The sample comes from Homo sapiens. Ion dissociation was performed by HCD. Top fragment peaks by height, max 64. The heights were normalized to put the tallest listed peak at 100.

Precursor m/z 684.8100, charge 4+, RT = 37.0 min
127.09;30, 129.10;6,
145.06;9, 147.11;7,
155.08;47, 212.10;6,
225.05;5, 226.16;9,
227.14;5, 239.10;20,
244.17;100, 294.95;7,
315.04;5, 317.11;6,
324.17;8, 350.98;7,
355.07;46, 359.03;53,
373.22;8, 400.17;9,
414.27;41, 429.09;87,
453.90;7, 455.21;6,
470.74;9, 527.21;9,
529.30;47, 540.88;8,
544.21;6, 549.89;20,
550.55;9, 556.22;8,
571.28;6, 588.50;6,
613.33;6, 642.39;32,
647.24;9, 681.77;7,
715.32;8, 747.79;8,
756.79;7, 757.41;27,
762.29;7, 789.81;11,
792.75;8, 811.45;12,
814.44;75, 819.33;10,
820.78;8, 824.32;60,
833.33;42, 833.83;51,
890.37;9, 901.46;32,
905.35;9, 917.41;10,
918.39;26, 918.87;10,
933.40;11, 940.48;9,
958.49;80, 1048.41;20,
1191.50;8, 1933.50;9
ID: GPMGGMGGMEPHHMNGSLGSGDIDGLPK - 99%
PTMs: none
Chemical formula: C112H178N34O38S4
Monoisotopic mass: 2735.1924 Da
Mass error: +6.7 ppm
Share of listed intensity explained: 60%
Cleavages seen: 13 of 27
Source protein: Single-stranded DNA-binding protein 3 (SSBP3, Q9BWW4)
Location: 318-345
Species: Homo sapiens
Stretches of unproven order: G1-P2, M3-G5, M6-G16, G25-L26
Annotated peaks:
127.09;30 = a2, 129.10;6 = y1-H2O,
145.06;9 = internal GS, 147.11;7 = y1,
155.08;47 = b2, 212.10;6 = unknown,
225.05;5 = unknown, 226.16;9 = y2-H2O,
227.14;5 = y2-NH3, 239.10;20 = unknown,
244.17;100 = y2, 294.95;7 = unknown,
315.04;5 = unknown, 317.11;6 = internal GSGD,
324.17;8 = unknown, 350.98;7 = unknown,
355.07;46 = unknown, 359.03;53 = unknown,
373.22;8 = unknown, 400.17;9 = b5,
414.27;41 = y4, 429.09;87 = unknown,
453.90;7 = unknown, 455.21;6 = unknown,
470.74;9 = y10-H2O²⁺, 527.21;9 = unknown,
529.30;47 = y5, 540.88;8 = unknown,
544.21;6 = unknown, 549.89;20 = unknown,
550.55;9 = unknown, 556.22;8 = unknown,
571.28;6 = unknown, 588.50;6 = unknown,
613.33;6 = unknown, 642.39;32 = y6,
647.24;9 = unknown, 681.77;7 = unknown,
715.32;8 = unknown, 747.79;8 = unknown,
756.79;7 = unknown, 757.41;27 = y7,
762.29;7 = unknown, 789.81;11 = b16²⁺,
792.75;8 = unknown, 811.45;12 = unknown,
814.44;75 = y8, 819.33;10 = unknown,
820.78;8 = unknown, 824.32;60 = b17-H2O²⁺,
833.33;42 = b17²⁺, 833.83;51 = b17²⁺+i,
890.37;9 = unknown, 901.46;32 = y9,
905.35;9 = unknown, 917.41;10 = unknown,
918.39;26 = b19²⁺, 918.87;10 = unknown,
933.40;11 = unknown, 940.48;9 = y10-H2O,
958.49;80 = y10, 1048.41;20 = unknown,
1191.50;8 = unknown, 1933.50;9 = unknown